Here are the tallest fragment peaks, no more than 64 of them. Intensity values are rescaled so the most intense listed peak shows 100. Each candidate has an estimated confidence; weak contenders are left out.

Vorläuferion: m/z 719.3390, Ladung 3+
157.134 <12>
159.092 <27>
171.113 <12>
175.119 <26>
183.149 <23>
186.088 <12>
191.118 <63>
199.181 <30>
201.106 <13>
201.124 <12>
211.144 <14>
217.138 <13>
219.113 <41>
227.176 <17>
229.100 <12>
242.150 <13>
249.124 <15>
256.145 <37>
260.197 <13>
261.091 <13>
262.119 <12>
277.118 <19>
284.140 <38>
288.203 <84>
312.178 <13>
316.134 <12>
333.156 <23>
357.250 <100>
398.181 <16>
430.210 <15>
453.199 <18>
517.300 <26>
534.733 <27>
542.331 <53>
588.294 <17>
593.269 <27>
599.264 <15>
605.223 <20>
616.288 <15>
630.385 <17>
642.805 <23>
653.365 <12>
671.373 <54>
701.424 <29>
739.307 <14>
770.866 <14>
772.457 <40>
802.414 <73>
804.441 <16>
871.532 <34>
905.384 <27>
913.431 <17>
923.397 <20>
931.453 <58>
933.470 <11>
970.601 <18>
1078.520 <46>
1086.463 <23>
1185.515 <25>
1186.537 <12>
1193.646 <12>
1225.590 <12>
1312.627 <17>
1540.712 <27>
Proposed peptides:
1. AFNPWPMSFFEMEGQPIK | 99%
Precursor error: +2.1 ppm; Bond coverage: 11 of 17; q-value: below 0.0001; Source protein: Methionyl-tRNA formyltransferase (fmt, Q7MYI1); Location: 230-247; Species: Photorhabdus laumondii; Neutral mass: 2154.995 Da; Order taken from the database: A1-F2, P6-M7, S8-F10, G14-Q15, I17-K18
Interpreted peaks: 260.197 = y2 +IK | 357.250 = y3 +P | 542.331 = y5 +GQ | 671.373 = y6 +E | 802.414 = y7 +M | 931.453 = y8 +E | 1312.627 = y11 +SFF | 1540.712 = y13 +PM | 770.866 = y13^2+ | 219.113 = b2 +AF | 333.156 = b3 +N | 430.210 = b4 +P | 616.288 = b5 +W | 653.365 = y6-H2O | 599.264 = b5-NH3 | 191.118 = a2 | 588.294 = a5 | 183.149 = PI-CO internal | 186.088 = GQ internal | 201.106 = PM-CO internal | 211.144 = PI internal | 229.100 = PM internal | 249.124 = FE-CO internal | 256.145 = PW-CO internal | 261.091 = EM internal | 262.119 = FN internal | 277.118 = FE internal | 284.140 = PW internal | 316.134 = PMS internal | 398.181 = NPW internal | 739.307 = PMSFFE internal | 159.092 = imm W

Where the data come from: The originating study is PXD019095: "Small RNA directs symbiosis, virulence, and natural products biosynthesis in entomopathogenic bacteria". The sample derives from Photorhabdus laumondii. Protein cleavage by trypsin. The mass spectrometer used for acquisition was Q Exactive.